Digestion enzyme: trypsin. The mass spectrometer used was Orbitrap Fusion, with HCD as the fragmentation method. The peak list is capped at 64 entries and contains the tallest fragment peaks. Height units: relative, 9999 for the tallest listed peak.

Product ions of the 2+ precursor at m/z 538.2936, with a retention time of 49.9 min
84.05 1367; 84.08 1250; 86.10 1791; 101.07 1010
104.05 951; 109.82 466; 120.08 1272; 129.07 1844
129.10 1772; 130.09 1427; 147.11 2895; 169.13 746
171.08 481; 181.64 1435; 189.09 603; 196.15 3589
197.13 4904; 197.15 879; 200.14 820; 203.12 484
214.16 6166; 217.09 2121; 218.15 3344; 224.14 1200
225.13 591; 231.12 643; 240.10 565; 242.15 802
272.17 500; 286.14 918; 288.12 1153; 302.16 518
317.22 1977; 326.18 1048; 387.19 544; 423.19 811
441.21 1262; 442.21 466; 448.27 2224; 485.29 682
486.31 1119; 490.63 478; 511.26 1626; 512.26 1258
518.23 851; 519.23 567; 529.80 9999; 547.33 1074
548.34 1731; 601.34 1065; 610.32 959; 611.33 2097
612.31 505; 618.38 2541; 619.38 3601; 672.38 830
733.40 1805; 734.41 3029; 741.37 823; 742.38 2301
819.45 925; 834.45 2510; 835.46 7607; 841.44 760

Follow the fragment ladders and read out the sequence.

Precursor m/z = 538.2936, charge = 2+, neutral mass = 1074.573 Da.

y fragments, read from the C-terminus, starting with one water and one proton (19.018):
y1 147.11: +128.09 = K
y2 218.15: +71.04 = A
y3 317.22: +99.07 = V
y4 448.27: +131.05 = M
y5 547.33: +99.06 = V
y6 618.38: +71.05 = A
y7 733.40: +115.02 = D
y8 834.45: +101.05 = T
From the last y ion to the whole peptide (MH+): 241.13 = possibly L/I + Q

Reading, N- to C-terminus: [241.13 Da]TDAVMVAK (unresolved stretches are given as masses).

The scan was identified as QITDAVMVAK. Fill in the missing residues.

Gap 241.13 -> QI (241.143)
Calculated mass 1074.574 Da; observed 1074.573 Da.

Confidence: almost certain, 99%
Assigned peaks: Q-NH3 immonium 84.05, K-NH3 immonium 84.08, L/I immonium 86.10, a1 101.07, M immonium 104.05, y1-H2O 129.10, y1-NH3 130.09, y1 147.11, y2-H2O 200.14, a2 214.16, y2 218.15, b2-H2O 224.14, b2-NH3 225.13, b2 242.15, internal DAV 286.14, internal TDA 288.12, internal AVM 302.16, y3 317.22, b3-NH3 326.18, internal TDAV 387.19, b4-NH3 441.21, y4 448.27, b5-H2O 511.26, p-NH3^2 529.80, y5 547.33, y6-NH3 601.34, b6-H2O 610.32, y6 618.38, y7 733.40, b7-H2O 741.37, y8 834.45, b8-NH3 841.44